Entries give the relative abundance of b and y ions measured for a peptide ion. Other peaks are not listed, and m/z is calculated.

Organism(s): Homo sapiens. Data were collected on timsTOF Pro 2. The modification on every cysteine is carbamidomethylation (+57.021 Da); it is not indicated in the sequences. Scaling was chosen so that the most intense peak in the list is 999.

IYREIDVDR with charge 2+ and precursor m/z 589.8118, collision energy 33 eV
389.214 790 y3
562.298 503 b4
617.325 999 y5
746.368 852 y6
790.409 697 b6
889.478 542 b7
1004.505 859 b8

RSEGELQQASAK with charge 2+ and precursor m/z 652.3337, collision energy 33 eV
632.336 878 y6
800.390 999 b7
999.485 654 b9
1086.517 794 b10
1157.555 644 b11

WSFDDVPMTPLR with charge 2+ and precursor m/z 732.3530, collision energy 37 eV
274.119 255 b2
385.256 271 y3
486.303 282 y4
536.214 269 b4
617.344 184 y5
651.241 121 b5
714.397 999 y6
750.309 218 b6
813.465 223 y7
928.492 182 y8
1043.519 487 y9
1079.450 182 b9
1190.587 257 y10
1277.620 146 y11

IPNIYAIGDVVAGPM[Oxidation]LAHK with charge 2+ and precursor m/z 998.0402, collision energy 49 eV
325.187 452 b3
438.271 795 b4
601.334 646 b5
672.372 999 b6
712.381 363 y6
769.403 572 y7
785.456 268 b7
840.440 437 y8
939.508 154 y9
957.504 512 b9
1155.641 751 b11
1210.625 616 y12
1226.678 273 b12
1323.709 209 y13
1394.746 512 y14
1557.809 378 y15

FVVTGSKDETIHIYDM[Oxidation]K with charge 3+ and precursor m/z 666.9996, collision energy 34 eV
294.148 869 y2
411.694 850 y6(2+)
572.238 682 y4
640.795 744 y10(2+)
657.838 881 b12(2+)
685.323 999 y5
704.842 682 y11(2+)
748.359 502 y12(2+)
776.869 714 y13(2+)
795.912 881 b14(2+)
822.381 459 y6
827.393 732 y14(2+)
834.436 459 b8
853.425 701 b15(2+)
876.927 794 y15(2+)
926.461 540 y16(2+)
935.466 739 y7
1036.513 540 y8
1177.610 428 b11
1280.583 652 y10

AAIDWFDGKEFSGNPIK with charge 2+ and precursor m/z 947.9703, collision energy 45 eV
357.250 999 y3
371.193 503 b4
528.314 611 y5
557.272 426 b5
615.346 433 y6
704.340 706 b6
762.414 859 y7
819.367 789 b7
891.457 617 y8
1004.484 687 b9
1019.552 496 y9
1076.573 623 y10
1133.526 630 b10
1191.600 782 y11
1280.595 668 b11
1338.669 344 y12
1367.627 299 b12
1524.748 83 y13
1538.691 293 b14

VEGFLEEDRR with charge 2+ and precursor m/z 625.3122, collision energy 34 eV
331.220 999 y2
446.247 804 y3
546.292 481 b5
817.416 466 y6
919.404 714 b8
1021.506 451 y8

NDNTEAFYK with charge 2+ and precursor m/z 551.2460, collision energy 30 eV
310.176 511 y2
344.120 914 b3
445.168 544 b4
457.245 833 y3
528.282 639 y4
657.324 455 y5
758.372 999 y6
872.415 365 y7
987.442 478 y8

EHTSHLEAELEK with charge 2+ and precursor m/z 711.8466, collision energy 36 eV
267.109 615 b2
455.188 999 b4
518.282 431 y4
592.247 868 b5
705.331 242 b6
718.362 458 y6
831.446 352 y7
905.411 494 b8
1055.537 252 y9
1147.538 279 b10
1156.584 725 y10
1276.580 431 b11

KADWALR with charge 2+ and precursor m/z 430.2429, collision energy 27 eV
545.319 479 y4
572.283 262 b5
660.346 999 y5
685.367 701 b6
731.383 373 y6

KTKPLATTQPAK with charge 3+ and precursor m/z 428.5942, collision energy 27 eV
315.203 553 y3
544.309 563 y5
568.382 842 b5
645.357 411 y6
716.394 999 y7
926.531 365 y9
969.573 502 b9

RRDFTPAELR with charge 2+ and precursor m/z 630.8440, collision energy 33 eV
313.210 639 b2
585.336 839 y5
833.452 999 y7
948.479 488 y8
973.485 433 b8
1086.569 406 b9